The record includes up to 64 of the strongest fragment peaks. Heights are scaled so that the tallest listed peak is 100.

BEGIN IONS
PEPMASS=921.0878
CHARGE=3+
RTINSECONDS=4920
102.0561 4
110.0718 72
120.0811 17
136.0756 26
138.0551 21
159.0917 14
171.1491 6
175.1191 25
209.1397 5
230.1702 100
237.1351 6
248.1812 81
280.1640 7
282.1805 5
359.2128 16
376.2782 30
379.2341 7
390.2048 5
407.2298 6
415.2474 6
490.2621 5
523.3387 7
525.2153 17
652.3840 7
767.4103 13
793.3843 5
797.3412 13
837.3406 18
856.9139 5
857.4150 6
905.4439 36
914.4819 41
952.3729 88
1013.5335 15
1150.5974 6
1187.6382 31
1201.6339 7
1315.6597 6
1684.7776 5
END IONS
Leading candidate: (+229.16)-C(+57.02)C(+57.02)ATDDPPAC(+57.02)YAHVFDEFK(+229.16)
Certainty: 99%
Not ruled out: nothing close
Chemical formula: C115[13C]8H179N27[15N]2O37S3
Calculated mass: 2760.2388 Da
Cleavages seen: 11 of 18
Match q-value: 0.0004
Precursor neutral mass: 2760.242 Da
Labelled peaks: 230.1702 cleaved tag, 952.3729 b6, 110.0718 immonium H, 914.4819 y5, 905.4439 y13^2, 376.2782 y1, 136.0756 immonium Y, 837.3406 b5, 120.0811 immonium F, 1013.5335 y6, 767.4103 y4, 652.3840 y3, 523.3387 y2, 857.4150 y12^2 13C, 237.1351 internal-HV, 1150.5974 y7, 390.2048 b1, 856.9139 y12^2, 209.1397 internal-HV-28, 102.0561 immonium E

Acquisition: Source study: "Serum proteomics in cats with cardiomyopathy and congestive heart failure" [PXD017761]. The specimen is from Felis catus. The study looks for serum protein biomarkers of feline primary cardiomyopathy with congestive heart failure. Serum from cats with cardiomyopathy and congestive heart failure, cats with asymptomatic cardiomyopathy and healthy cats was compared by TMT-based quantitative proteomics. Each run is a TMT sixplex pool of five samples plus a pooled internal standard. Experimental condition: material: serum. Protease for the digest: trypsin. Spectrometer: Q Exactive.